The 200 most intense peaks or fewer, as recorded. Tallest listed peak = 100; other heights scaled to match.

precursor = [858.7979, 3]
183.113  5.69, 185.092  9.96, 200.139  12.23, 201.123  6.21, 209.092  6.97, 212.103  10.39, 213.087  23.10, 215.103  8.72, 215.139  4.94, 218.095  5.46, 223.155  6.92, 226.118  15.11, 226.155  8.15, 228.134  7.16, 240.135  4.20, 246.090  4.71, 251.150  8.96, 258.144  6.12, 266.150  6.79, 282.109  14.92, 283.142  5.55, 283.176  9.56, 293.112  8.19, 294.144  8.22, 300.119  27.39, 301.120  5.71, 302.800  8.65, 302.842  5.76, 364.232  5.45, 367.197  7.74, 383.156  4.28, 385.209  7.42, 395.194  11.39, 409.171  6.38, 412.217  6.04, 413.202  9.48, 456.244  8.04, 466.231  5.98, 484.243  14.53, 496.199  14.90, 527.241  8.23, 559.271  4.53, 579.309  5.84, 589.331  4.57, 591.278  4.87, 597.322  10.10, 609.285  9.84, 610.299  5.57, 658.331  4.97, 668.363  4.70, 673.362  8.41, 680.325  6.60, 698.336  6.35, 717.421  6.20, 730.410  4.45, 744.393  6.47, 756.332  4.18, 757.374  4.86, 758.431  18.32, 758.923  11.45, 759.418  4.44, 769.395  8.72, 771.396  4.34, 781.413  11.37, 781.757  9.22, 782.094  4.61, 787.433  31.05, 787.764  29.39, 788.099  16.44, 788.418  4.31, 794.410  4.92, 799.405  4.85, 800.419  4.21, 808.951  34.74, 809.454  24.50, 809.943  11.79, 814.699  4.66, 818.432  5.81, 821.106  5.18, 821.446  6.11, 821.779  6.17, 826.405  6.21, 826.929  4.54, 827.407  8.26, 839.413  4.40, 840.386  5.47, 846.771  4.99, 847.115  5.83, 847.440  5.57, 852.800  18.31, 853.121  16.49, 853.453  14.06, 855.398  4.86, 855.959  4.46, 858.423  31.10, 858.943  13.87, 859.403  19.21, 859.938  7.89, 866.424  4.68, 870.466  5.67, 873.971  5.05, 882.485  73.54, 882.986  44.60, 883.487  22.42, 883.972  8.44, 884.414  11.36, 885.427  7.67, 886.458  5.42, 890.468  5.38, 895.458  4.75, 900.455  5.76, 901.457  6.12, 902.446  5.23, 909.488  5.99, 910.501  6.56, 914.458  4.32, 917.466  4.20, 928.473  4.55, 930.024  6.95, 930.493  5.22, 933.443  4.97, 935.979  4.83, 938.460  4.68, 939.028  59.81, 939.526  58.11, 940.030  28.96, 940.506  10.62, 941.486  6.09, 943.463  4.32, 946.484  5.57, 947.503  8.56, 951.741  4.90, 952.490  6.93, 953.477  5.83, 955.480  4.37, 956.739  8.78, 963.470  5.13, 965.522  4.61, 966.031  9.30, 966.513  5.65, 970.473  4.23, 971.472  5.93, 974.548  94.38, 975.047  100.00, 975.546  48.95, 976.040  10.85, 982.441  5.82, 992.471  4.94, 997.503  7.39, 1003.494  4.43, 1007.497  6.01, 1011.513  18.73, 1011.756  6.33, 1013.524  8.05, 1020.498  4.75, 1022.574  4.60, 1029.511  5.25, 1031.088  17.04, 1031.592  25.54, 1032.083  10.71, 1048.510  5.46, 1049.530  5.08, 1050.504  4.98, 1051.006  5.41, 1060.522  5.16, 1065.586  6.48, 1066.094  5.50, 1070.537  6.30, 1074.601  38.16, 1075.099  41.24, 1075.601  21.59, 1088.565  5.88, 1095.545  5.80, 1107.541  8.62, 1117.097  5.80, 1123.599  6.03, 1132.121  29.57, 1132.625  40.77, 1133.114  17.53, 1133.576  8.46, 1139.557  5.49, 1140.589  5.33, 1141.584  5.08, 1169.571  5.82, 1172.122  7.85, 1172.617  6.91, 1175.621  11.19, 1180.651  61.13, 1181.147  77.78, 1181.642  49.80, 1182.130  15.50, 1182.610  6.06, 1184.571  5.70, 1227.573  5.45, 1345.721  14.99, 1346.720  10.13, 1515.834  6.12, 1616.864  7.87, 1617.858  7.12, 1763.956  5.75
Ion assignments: 717.421 (y6), 1175.621 (y10), 1345.721 (y12), 673.362 (y12 2+), 1515.834 (y14), 758.431 (y14 2+), 1616.864 (y15), 808.951 (y15 2+), 1763.956 (y16), 882.485 (y16 2+), 939.028 (y17 2+), 974.548 (y18 2+), 1031.088 (y19 2+), 1074.601 (y20 2+), 1132.121 (y21 2+), 1180.651 (y22 2+), 787.433 (y22 3+), 215.103 (b2), 698.336 (b7), 579.309 (y10-H2O 2+), 873.971 (y16-NH3 2+), 930.024 (y17-H2O 2+), 965.522 (y18-H2O 2+), 966.031 (y18-NH3 2+), 1022.574 (y19-NH3 2+), 1065.586 (y20-H2O 2+), 1123.599 (y21-NH3 2+), 1172.122 (y22-NH3 2+), 294.144 (b3-H2O), 409.171 (b4-H2O), 496.199 (b5-H2O), 609.285 (b6-H2O), 680.325 (b7-H2O), 852.800 (precursor-H2O 3+), 853.121 (precursor-NH3 3+), 183.113 (internal SL-H2O), 185.092 (internal PD-CO), 200.139 (internal KA), 201.123 (internal SL), 213.087 (internal PD), 215.139 (internal TL), 228.134 (internal GLG), 240.135 (internal GLS-H2O), 258.144 (internal GLS), 282.109 (internal PDS-H2O), 300.119 (internal PDS), 413.202 (internal PDSL), 484.243 (internal PDSLA), 597.322 (internal PDSLAL), 301.120 (internal PDS 13C), 787.764 (y22 3+ 13C), 788.099 (y22 3+ 13C2), 809.454 (y15 2+ 13C), 853.453 (precursor-NH3 3+ 13C), 882.986 (y16 2+ 13C), 883.487 (y16 2+ 13C2), 939.526 (y17 2+ 13C), 940.030 (y17 2+ 13C2), 975.047 (y18 2+ 13C), 975.546 (y18 2+ 13C2), 976.040 (y18 2+ 13C3), 1031.592 (y19 2+ 13C), 1066.094 (y20-H2O 2+ 13C), 1075.099 (y20 2+ 13C), 1075.601 (y20 2+ 13C2), 1132.625 (y21 2+ 13C), 1172.617 (y22-NH3 2+ 13C), 1181.147 (y22 2+ 13C), 1181.642 (y22 2+ 13C2), 1346.720 (y12 13C), 1617.858 (y15 13C)
Leading candidate: (ac)-ATPDSLALFTGLGLSENKARETLK
Conf.: near certain
Modifications: acetylation on the N-terminus
Molecular formula: C113H188N30O38
Mass error: +0.7 ppm
Bonds covered: 12 of 23
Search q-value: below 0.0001
Source protein: Glutamine--tRNA ligase (Qars1, Q8BML9)
Protein's organism: Mus musculus
Measured neutral mass: 2573.372 Da

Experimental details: Biological source: Mus musculus. Recorded for this sample: strain: NRAS-mutated mouse melanoma cells; material: cultured melanoma cells; medium: HAM F-12 with 10% fetal bovine serum; extract: anti-ARAF immunoprecipitation, on-bead tryptic digest. Digested with trypsin. MS/MS on Q Exactive HF-X, fragmentation by HCD.